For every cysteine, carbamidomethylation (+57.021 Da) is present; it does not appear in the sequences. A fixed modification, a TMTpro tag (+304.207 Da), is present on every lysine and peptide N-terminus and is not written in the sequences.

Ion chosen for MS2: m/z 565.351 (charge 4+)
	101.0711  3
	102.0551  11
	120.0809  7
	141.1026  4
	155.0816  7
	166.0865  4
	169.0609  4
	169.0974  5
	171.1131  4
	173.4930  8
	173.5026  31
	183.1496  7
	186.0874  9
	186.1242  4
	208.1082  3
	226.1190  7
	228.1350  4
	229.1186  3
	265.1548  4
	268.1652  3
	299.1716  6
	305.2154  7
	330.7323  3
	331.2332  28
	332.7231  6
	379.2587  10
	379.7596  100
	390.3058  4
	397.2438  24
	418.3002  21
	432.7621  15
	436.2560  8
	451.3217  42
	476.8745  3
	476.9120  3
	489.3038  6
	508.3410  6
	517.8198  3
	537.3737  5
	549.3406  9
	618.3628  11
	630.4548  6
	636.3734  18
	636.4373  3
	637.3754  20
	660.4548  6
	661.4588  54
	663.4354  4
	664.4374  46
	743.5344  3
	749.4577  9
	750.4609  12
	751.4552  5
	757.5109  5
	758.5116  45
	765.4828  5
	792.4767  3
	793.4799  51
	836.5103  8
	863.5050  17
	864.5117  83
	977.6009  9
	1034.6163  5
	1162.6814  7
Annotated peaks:
451.3217  y1 +K
661.4588  y3 +PL
331.2332  y3^2
758.5116  y4 +P
379.7596  y4^2
418.3002  b1 +L
664.4374  b3 +FV
793.4799  b4 +E
864.5117  b5 +A
977.6009  b6 +L
1034.6163  b7 +G
1162.6814  b8 +Q
390.3058  a1
537.3737  a2
636.4373  a3
765.4828  a4
141.1026  int. PA-CO
155.0816  int. GP
169.0974  int. PA
171.1131  int. LG
186.0874  int. GQ
226.1190  int. GPA
229.1186  int. VE
268.1652  int. IGP
299.1716  int. LGQ
101.0711  Q immonium
102.0551  E immonium
120.0809  F immonium
305.2154  whole tag
Candidates: {"LFVEALGQIGPAPPLK": "high"}
PTMs: only the fixed ones | Chemical formula: C95[13C]14H178N20[15N]4O26 | Calculated mass: 2257.3695 Da | Cleavages seen: 10 of 15 | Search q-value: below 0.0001 | Organism: Mus musculus | Neutral mass: 2257.375 Da | Residues the ladder does not order: F2-V3, I9-A12, P14-L15

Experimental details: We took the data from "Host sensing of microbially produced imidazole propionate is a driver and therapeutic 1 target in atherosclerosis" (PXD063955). Species of origin: Mus musculus. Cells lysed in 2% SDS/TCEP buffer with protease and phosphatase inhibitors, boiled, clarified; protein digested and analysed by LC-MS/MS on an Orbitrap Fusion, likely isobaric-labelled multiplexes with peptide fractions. Proteolytic enzyme: trypsin. Which instrument and fragmentation? Orbitrap Fusion and HCD.